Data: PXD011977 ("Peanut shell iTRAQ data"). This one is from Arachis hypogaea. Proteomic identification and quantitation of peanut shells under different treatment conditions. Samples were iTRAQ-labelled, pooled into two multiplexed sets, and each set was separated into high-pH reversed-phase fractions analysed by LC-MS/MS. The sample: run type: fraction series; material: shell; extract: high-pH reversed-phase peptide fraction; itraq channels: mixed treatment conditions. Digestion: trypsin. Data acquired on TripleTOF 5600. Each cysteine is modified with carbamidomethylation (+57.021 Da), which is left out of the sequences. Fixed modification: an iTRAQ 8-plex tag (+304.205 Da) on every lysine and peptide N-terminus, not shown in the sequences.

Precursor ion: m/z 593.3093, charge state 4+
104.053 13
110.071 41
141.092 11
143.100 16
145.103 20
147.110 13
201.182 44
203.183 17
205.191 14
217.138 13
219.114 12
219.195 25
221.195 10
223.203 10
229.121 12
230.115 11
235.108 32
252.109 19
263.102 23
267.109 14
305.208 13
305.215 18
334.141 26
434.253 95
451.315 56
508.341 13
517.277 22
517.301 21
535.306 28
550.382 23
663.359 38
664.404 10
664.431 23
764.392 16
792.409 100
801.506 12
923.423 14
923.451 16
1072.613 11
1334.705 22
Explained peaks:
451.315,y1 +K
550.382,y2 +V
664.431,y3 +N
1072.613,y7
1334.705,y9 +DF
434.253,b1 +E
535.306,b2 +T
663.359,b3 +Q
792.409,b4 +E
923.451,b5 +M
517.301,b2-H2O
219.114,FA internal
229.121,ID internal
230.115,TQ internal
235.108,DF-CO internal
252.109,HN internal
263.102,DF internal
267.109,EH internal
334.141,DFA internal
104.053,imm M
110.071,imm H
305.215,whole tag
Assignment: ETQEMIDFAAEHNVK
Chance of being right: 99%
Formula: C89[13C]14H164N26[15N]2O33S | Precursor mass error: -2.8 ppm | Intensity explained: 69% | Bonds covered: 10 of 14 | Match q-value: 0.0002 | Neutral mass: 2369.208 Da | Residues the ladder does not order: D7-F8, A9-H12